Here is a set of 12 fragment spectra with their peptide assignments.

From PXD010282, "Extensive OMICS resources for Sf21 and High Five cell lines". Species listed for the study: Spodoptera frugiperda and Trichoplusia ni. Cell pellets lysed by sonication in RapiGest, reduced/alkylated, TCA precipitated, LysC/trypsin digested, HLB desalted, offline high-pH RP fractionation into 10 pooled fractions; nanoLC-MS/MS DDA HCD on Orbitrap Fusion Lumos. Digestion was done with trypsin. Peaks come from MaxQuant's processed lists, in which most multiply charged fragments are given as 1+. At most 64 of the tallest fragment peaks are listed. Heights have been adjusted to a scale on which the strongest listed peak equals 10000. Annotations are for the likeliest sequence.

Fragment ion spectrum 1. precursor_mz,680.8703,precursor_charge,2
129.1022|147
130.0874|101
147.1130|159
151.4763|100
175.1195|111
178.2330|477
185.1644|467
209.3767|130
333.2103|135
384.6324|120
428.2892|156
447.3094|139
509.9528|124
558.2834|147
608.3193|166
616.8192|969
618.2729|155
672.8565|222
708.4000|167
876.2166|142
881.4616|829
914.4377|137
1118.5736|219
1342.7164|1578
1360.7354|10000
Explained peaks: y(1) +K (147.1130) | y(3) +SV (333.2103) | y(6) +IDF (708.4000) | b(7) (881.4616) | b(9)++ +FS (558.2834) | y(1)-H2O (129.1022) | y(1)-NH3 (130.0874) | precursor (1360.7354)
Candidate: RQRPDIDFSVK (0.90)
PTMs: none | Formula: C59H97N19O18 | Theoretical neutral mass: 1359.7259 Da | Precursor error: +0.1 ppm | Neutral mass: 1359.726 Da

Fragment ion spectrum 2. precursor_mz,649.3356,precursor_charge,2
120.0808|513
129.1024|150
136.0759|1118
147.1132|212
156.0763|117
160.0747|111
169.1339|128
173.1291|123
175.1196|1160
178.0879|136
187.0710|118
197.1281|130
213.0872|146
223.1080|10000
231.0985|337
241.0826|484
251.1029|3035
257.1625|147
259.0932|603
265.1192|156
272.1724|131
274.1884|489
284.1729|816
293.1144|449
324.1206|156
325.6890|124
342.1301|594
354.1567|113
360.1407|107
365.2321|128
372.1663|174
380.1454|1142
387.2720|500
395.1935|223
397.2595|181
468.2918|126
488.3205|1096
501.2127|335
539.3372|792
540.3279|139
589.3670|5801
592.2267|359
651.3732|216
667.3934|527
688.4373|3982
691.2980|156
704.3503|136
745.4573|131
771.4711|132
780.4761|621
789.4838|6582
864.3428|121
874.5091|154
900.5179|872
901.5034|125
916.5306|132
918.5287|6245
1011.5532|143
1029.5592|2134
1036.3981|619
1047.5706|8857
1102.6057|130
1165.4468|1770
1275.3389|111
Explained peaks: y(1) +R (175.1196) | y(2) +V (274.1884) | y(3) +L (387.2720) | y(4) +T (488.3205) | y(5) +T (589.3670) | y(6) +V (688.4373) | y(7) +T (789.4838) | y(8) +E (918.5287) | y(9) +E (1047.5706) | b(2) +SY (251.1029) | b(3) +E (380.1454) | y(2)-NH3 (257.1625) | y(7)-H2O (771.4711) | y(8)-H2O (900.5179) | y(8)-NH3 (901.5034) | y(9)-H2O (1029.5592) | b(5)-H2O (592.2267) | b(6)-H2O (691.2980) | a(2) (223.1080) | int(ET-H2O) (213.0872) | int(ET) (231.0985) | int(EE-H2O) (241.0826) | int(EE) (259.0932) | int(YE-CO) (265.1192) | int(YE) (293.1144) | int(EET-H2O) (342.1301) | int(EET) (360.1407) | imm Y (136.0759)
Candidate: SYEETVTTLVR (0.99)
PTMs: none | Formula: C56H92N14O21 | Theoretical neutral mass: 1296.6561 Da | Precursor error: +0.4 ppm | Neutral mass: 1296.657 Da

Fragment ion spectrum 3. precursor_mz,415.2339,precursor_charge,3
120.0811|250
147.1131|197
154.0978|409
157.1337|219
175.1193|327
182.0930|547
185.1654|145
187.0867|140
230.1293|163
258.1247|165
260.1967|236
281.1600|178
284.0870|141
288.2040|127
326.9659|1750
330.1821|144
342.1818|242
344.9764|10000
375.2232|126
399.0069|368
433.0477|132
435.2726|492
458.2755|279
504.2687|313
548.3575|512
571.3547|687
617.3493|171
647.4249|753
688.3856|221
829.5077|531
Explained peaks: y(1) +K (147.1131) | y(2) +L (260.1967) | y(3) +D (375.2232) | y(4) +E (504.2687) | y(5) +I (617.3493) | y(6) +A (688.3856)
Candidate: QLTGGVAIEDLK (0.90)
PTMs: none | Formula: C54H94N14O19 | Theoretical neutral mass: 1242.6820 Da | Precursor error: -1.7 ppm | Neutral mass: 1242.680 Da

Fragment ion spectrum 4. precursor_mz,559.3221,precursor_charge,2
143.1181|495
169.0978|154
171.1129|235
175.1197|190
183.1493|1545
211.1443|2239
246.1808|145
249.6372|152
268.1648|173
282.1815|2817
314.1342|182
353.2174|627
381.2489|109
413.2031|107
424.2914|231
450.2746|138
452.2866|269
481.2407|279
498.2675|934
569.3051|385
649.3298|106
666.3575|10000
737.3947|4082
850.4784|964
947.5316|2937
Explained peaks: y(1) +R (175.1197) | y(4) +PPE (498.2675) | y(5) +A (569.3051) | y(6) +P (666.3575) | y(7) +A (737.3947) | y(8) +L (850.4784) | y(9) +P (947.5316) | b(2) +AV (171.1129) | b(3) +P (268.1648) | b(4) +L (381.2489) | b(5) +A (452.2866) | y(4)-NH3 (481.2407) | y(6)-NH3 (649.3298) | a(2) (143.1181) | a(5) (424.2914) | int(AP) (169.0978) | int(PL-CO) (183.1493) | int(PL) (211.1443) | int(PLA) (282.1815) | int(LAPA) (353.2174) | int(PLAPA) (450.2746)
Candidate: AVPLAPAPPER (0.99)
PTMs: none | Formula: C51H84N14O14 | Theoretical neutral mass: 1116.6291 Da | Precursor error: +0.5 ppm | Neutral mass: 1116.630 Da

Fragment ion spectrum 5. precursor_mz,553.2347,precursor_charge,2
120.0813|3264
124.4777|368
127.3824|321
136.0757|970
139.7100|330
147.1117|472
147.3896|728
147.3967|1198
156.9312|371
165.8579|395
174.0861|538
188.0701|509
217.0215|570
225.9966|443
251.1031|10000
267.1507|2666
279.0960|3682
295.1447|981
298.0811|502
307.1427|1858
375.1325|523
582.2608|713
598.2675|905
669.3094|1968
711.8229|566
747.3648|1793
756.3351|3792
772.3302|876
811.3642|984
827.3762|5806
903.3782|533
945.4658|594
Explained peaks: y(1) +K (147.1117) | y(2) +C[+57.0215] (307.1427) | y(4) +YQ (598.2675) | y(5) +A (669.3094) | y(6) +S (756.3351) | y(7) +A (827.3762) | b(2) +DY (279.0960) | a(2) (251.1031) | imm Y (136.0757)
Candidate: DYASAYQC[+57.0215]K (0.99)
PTMs: carbamidomethylation on C8 | Formula: C47H68N12O17S | Theoretical neutral mass: 1104.4546 Da | Precursor error: +0.2 ppm | Neutral mass: 1104.455 Da

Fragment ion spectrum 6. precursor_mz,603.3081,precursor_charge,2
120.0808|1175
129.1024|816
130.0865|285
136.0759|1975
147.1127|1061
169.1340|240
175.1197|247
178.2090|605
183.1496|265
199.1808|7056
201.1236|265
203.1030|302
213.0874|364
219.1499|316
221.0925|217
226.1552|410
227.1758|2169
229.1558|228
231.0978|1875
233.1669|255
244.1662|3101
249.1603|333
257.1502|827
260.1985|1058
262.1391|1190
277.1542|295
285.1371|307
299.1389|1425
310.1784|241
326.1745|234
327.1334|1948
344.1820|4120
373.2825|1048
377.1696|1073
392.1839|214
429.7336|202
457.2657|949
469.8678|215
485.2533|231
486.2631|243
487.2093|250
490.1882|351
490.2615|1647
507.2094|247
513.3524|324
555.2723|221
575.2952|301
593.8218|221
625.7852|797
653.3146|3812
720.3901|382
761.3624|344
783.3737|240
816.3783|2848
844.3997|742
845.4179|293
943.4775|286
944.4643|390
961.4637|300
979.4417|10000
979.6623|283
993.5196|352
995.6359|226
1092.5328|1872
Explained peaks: y(1) +K (147.1127) | y(2) +D (262.1391) | y(3) +D (377.1696) | y(5) +YL (653.3146) | y(6) +Y (816.3783) | y(7) +Y (979.4417) | y(8) +I (1092.5328) | b(2) +II (227.1758) | y(1)-H2O (129.1024) | y(1)-NH3 (130.0865) | a(2) (199.1808) | int(IY-CO) (249.1603) | int(IY) (277.1542) | int(YY-CO) (299.1389) | int(YY) (327.1334) | int(YLD) (392.1839) | int(YLDD) (507.2094) | imm Y (136.0759)
Candidate: IIYYYLDDK (0.99)
PTMs: none | Formula: C59H84N10O17 | Theoretical neutral mass: 1204.6016 Da | Precursor error: +0.0 ppm | Neutral mass: 1204.602 Da

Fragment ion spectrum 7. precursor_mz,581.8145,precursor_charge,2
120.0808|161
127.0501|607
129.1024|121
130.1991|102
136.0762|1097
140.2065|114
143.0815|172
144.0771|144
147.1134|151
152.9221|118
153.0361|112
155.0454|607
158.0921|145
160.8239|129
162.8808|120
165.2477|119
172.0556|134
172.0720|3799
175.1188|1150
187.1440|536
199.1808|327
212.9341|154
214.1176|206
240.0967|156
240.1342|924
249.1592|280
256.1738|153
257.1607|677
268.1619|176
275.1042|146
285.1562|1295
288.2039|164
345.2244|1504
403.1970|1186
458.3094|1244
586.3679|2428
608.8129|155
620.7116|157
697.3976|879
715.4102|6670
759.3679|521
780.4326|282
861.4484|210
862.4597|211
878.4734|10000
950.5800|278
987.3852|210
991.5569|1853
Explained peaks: y(1) +R (175.1188) | y(2) +L (288.2039) | y(3) +G (345.2244) | y(4) +L (458.3094) | y(5) +Q (586.3679) | y(6) +E (715.4102) | y(7) +Y (878.4734) | y(8) +L (991.5569) | b(2) +GN (172.0720) | b(3) +L (285.1562) | y(1)-NH3 (158.0921) | y(6)-H2O (697.3976) | y(7)-NH3 (861.4484) | b(2)-NH3 (155.0454) | a(2) (144.0771) | a(3) (257.1607) | imm Y (136.0762) | y(7)-NH3 isotope (862.4597)
Candidate: GNLYEQLGLR (0.99)
PTMs: none | Formula: C51H83N15O16 | Theoretical neutral mass: 1161.6142 Da | Precursor error: +0.2 ppm | Neutral mass: 1161.614 Da

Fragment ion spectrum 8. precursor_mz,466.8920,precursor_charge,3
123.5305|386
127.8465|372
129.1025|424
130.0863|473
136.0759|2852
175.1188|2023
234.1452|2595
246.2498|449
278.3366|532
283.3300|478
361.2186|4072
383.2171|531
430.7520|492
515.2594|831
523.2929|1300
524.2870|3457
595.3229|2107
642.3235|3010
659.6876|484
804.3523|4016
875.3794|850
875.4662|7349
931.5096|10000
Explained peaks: y(1) +R (175.1188) | y(3) +VS (361.2186) | y(4) +Y (524.2870) | y(5) +A (595.3229) | b(5) (515.2594) | b(8) +SSD (804.3523) | b(9) +A (875.3794) | imm Y (136.0759)
Candidate: SRDVGSSDAYVSR (0.90)
PTMs: none | Formula: C56H91N19O23 | Theoretical neutral mass: 1397.6535 Da | Precursor error: +0.5 ppm | Neutral mass: 1397.654 Da

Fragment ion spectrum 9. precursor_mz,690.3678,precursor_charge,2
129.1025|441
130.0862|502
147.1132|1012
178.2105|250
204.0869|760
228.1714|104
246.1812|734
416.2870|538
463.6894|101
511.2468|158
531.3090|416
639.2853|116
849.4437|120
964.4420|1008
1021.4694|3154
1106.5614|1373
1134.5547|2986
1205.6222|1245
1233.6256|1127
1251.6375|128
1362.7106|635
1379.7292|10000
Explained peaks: y(1) +K (147.1132) | y(2) +V (246.1812) | y(4) +GL (416.2870) | y(9) (849.4437) | b(4) (531.3090) | b(9) (964.4420) | b(10) +G (1021.4694) | b(11) +L (1134.5547) | b(12) +V (1233.6256) | y(1)-H2O (129.1025) | y(1)-NH3 (130.0862) | y(2)-H2O (228.1714) | y(12)-H2O (1205.6222) | a(11) (1106.5614) | precursor (1379.7292)
Candidate: RNFISGSSDGLVK (0.90)
PTMs: none | Formula: C59H98N18O20 | Theoretical neutral mass: 1378.7205 Da | Precursor error: +0.4 ppm | Neutral mass: 1378.721 Da

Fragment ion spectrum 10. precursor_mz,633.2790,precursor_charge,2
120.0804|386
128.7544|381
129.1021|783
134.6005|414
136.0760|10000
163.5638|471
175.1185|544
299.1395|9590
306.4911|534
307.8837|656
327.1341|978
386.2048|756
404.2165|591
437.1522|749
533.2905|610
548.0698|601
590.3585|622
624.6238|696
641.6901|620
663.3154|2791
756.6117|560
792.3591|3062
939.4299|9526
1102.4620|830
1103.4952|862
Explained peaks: y(3) +QEK (404.2165) | y(5) +C[+57.0215]V (663.3154) | y(6) +E (792.3591) | y(7) +F (939.4299) | b(2) +YY (327.1341) | y(1)-H2O (129.1021) | y(3)-H2O (386.2048) | a(2) (299.1395) | int(FEC[+57.0215]) (437.1522) | imm F (120.0804) | imm Y (136.0760)
Candidate: YYFEC[+57.0215]VQEK (0.99)
PTMs: carbamidomethylation on C5 | Formula: C58H80N12O18S | Theoretical neutral mass: 1264.5434 Da | Precursor error: +0.0 ppm | Neutral mass: 1264.543 Da

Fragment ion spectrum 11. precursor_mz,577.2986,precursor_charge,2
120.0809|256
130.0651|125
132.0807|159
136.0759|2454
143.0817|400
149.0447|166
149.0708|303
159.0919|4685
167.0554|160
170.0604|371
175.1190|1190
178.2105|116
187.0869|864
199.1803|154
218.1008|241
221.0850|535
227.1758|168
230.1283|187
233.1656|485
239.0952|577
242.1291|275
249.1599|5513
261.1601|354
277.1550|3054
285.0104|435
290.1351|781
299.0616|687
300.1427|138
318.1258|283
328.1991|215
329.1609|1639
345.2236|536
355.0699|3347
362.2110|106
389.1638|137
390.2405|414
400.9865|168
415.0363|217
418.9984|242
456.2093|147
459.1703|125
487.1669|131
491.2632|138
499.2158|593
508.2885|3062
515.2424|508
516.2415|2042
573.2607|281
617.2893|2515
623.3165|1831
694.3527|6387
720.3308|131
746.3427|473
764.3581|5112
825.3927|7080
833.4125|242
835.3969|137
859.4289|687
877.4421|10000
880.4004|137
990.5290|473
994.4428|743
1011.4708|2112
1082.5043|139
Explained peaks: y(1) +R (175.1190) | y(4) +PED (516.2415) | y(5) +T (617.2893) | y(6) +F (764.3581) | y(7) +L (877.4421) | y(8) +I (990.5290) | b(2) +YI (277.1550) | b(3) +L (390.2405) | y(4)-NH3 (499.2158) | y(5)-H2O++ (300.1427) | y(6)-H2O (746.3427) | y(7)-H2O (859.4289) | a(2) (249.1599) | int(IL-CO) (199.1803) | int(IL) (227.1758) | int(LF-CO) (233.1656) | int(LF) (261.1601) | imm F (120.0809) | imm Y (136.0759)
Candidate: YILFTPEDR (0.99)
PTMs: none | Formula: C54H80N12O16 | Theoretical neutral mass: 1152.5815 Da | Precursor error: +1.0 ppm | Neutral mass: 1152.583 Da

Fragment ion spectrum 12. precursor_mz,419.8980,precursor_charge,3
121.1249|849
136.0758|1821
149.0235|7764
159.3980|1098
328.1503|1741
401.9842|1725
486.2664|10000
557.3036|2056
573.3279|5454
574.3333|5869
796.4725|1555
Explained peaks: y(5) (573.3279) | b(4) (486.2664) | b(5) +A (557.3036) | int(PET) (328.1503)
Candidate: IRTDAQPETVK (0.90)
PTMs: none | Formula: C53H92N16O19 | Theoretical neutral mass: 1256.6725 Da | Precursor error: -0.2 ppm | Neutral mass: 1256.672 Da